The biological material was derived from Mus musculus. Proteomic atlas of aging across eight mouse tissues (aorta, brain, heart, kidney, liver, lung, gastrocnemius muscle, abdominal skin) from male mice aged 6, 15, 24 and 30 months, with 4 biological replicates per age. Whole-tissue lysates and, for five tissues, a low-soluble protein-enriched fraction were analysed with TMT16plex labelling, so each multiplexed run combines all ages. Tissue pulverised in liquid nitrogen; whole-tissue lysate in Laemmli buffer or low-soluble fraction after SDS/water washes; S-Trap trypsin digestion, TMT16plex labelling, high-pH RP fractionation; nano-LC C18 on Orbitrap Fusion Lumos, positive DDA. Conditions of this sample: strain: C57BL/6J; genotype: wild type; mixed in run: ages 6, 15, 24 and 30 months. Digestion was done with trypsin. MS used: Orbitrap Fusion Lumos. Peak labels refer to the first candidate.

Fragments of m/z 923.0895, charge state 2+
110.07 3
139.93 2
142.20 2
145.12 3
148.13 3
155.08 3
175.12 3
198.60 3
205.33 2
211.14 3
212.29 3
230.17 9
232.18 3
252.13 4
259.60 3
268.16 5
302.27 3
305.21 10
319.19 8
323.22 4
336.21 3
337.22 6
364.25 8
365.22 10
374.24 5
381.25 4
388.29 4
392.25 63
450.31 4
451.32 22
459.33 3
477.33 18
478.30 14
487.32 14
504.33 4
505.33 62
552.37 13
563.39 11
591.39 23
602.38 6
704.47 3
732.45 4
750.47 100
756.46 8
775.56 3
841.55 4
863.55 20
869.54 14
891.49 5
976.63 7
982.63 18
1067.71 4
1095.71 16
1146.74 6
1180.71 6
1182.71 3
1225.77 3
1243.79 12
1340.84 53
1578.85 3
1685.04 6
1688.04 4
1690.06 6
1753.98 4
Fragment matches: {"451.32": "y1 +K[+304.2071]", "552.37": "y2 +T", "750.47": "y4 +PT", "863.55": "y5 +L", "976.63": "y6 +L", "1146.74": "y8 +GL", "1243.79": "y9 +P", "1340.84": "y10 +P", "392.25": "b1 +[+304.2071]-S", "505.33": "b2 +L", "602.38": "b3 +P", "756.46": "b5 +PG", "869.54": "b6 +L", "982.63": "b7 +L", "1095.71": "b8 +L", "732.45": "y4-H2O", "487.32": "b2-H2O", "364.25": "a1", "477.33": "a2", "841.55": "a6", "1067.71": "a8", "155.08": "int(PG)", "211.14": "int(LP)", "252.13": "int(PPG)", "268.16": "int(PGL)", "365.22": "int(LPPG)", "381.25": "int(PGLL)", "478.30": "int(PPGLL)", "591.39": "int(PPGLLL)", "305.21": "tag ion"}
Interpretation: [+304.2071]-SLPPGLLLPTTK[+304.2071]
Conf.: 99%
Mods: a TMTpro tag on the N-terminus and a TMTpro tag on K12
Mass error: +0.7 ppm
Intensity explained: 80%
Backbone bonds with an ion: 10 of 11
Protein match: Platelet glycoprotein Ib alpha chain (Gp1ba, O35930)
Order not fixed by the main ion series: P9-T10